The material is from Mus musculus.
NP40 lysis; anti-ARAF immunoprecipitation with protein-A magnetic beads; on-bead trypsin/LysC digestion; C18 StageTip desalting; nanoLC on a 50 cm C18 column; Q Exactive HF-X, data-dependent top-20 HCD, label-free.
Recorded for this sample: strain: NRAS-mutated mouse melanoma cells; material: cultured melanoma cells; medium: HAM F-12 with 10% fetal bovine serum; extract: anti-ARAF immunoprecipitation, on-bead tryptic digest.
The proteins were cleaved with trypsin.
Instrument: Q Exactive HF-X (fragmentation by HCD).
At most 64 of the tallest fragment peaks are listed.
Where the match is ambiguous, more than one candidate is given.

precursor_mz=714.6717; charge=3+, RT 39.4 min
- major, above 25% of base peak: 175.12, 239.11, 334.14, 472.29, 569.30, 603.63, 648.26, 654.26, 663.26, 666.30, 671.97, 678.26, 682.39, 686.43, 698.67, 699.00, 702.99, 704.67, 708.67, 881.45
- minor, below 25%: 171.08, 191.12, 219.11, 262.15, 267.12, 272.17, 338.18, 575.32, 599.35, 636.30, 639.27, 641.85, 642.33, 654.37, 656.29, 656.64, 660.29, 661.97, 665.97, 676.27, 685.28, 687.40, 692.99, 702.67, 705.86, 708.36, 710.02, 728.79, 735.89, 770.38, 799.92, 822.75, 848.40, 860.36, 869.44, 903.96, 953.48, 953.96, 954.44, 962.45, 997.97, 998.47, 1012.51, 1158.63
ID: FADLSEAANRNNDALRQAK + a calcium ion in place of two protons (+37.947 Da) (site open)
Posterior probability: 40%
Lower-ranked matches: n/a
Marked peaks:
- a(2), 191.12
- b(2), 219.11
- b(3), 334.14
- y(16)(3+), 603.63
- y(6), 686.43
- parent-18(3+), 708.67
- b(13)(2+), 728.79
- y(15)(2+), 848.40
- b(17)-17(2+), 954.44
- y(17)(2+), 962.45
- y(18)(2+), 997.97
- y(18)(2+) M+1, 998.47
- y(9)-17, 1012.51